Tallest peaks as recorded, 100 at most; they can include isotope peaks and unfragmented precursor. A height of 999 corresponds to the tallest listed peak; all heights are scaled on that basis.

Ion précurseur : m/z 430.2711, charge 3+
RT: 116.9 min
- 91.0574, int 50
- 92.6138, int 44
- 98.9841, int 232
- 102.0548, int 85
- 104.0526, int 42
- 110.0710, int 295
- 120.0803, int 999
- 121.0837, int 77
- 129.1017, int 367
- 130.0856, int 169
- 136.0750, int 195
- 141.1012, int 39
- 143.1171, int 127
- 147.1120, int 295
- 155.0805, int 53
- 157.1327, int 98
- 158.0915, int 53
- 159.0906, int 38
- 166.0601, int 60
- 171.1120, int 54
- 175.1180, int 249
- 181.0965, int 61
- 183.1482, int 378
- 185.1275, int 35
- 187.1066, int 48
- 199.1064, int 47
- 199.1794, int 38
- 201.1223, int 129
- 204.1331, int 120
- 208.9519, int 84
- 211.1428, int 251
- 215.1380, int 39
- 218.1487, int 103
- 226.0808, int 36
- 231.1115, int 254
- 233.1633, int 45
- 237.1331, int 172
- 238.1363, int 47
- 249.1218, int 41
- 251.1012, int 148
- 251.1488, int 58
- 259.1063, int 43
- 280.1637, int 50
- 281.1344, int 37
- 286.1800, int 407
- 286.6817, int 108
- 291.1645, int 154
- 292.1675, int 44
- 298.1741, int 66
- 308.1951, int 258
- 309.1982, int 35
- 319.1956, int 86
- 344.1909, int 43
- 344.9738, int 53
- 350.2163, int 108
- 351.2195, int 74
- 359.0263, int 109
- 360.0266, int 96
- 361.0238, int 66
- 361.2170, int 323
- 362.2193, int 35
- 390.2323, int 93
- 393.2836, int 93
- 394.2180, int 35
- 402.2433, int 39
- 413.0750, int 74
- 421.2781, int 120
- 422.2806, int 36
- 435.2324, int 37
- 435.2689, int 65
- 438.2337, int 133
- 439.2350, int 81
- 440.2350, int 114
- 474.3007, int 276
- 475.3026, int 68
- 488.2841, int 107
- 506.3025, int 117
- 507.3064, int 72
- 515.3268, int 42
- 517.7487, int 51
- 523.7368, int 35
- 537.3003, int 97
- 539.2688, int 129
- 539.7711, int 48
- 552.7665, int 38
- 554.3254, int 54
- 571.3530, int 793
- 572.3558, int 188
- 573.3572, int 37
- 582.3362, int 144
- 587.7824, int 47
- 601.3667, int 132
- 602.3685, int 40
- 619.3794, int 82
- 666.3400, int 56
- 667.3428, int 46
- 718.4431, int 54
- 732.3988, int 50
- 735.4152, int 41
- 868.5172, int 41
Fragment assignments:
- 175.1180: y1 +R
- 361.2170: y3 +SV
- 474.3007: y4 +L
- 571.3530: y5 +P
- 286.1800: y5^2
- 868.5172: y8 +PTV
- 211.1428: b2 +LP
- 308.1951: b3 +P
- 421.2781: b4 +I
- 619.3794: b6 +PT
- 718.4431: b7 +V
- 158.0915: y1-NH3
- 344.1909: y3-NH3
- 554.3254: y5-NH3
- 601.3667: b6-H2O
- 183.1482: a2
- 393.2836: a4
- 280.1637: internal PTV-H2O
- 298.1741: internal PTV
- 286.6817: y5^2 M+1
- 309.1982: b3 M+1
- 362.2193: y3 M+1
- 422.2806: b4 M+1
- 475.3026: y4 M+1
- 572.3558: y5 M+1
- 573.3572: y5 M+2
- 602.3685: b6-H2O M+1
Best candidate: LPPIPTVPLSVR
Chance of being right: 99%
Not ruled out: nothing close
PTMs: none | Formula: C61H105N15O15 | Intensity explained: 36% | Neutral mass: 1287.791 Da | Order not shown by the fragments: L1-P2, P5-T6, S10-V11

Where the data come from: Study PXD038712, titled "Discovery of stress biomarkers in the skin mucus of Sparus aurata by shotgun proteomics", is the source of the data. The sample was sourced from Sparus aurata. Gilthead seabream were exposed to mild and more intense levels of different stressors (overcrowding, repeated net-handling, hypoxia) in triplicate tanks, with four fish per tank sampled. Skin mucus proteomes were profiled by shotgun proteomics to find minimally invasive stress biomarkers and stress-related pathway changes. The peptides come from proteins digested with trypsin. Acquisition instrument: Q Exactive.